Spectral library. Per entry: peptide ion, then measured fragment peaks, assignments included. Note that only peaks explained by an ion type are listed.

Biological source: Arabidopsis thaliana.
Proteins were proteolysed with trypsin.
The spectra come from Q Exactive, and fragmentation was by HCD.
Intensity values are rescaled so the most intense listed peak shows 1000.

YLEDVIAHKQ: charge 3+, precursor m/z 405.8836
[130.050,54] [y1-NH3] [136.076,1000] [imm. Y]
[147.077,68] [y1] [181.108,28] [AH-CO internal]
[209.104,158] [AH internal] [215.139,122] [LE-CO internal]
[217.082,15] [ED-CO internal] [227.067,59] [ED-H2O internal]
[243.134,55] [LE internal] [245.077,100] [ED internal]
[249.160,287] [a2] [258.146,24] [y2-NH3]
[266.161,155] [HK internal] [275.172,184] [y2]
[277.155,75] [b2] [322.187,53] [IAH internal]
[326.135,31] [EDV-H2O internal] [337.198,70] [AHK internal]
[344.146,45] [EDV internal] [348.213,13] [y6++]
[358.161,64] [LED internal] [412.230,147] [y3]
[450.285,42] [IAHK internal] [461.244,33] [y8-H2O++]
[470.253,14] [y8++] [483.268,203] [y4]
[521.227,30] [b4] [596.352,95] [y5]
[695.422,41] [y6] [793.421,12] [y7-NH3]
[810.451,42] [y7]
Certainty: very strong, 99%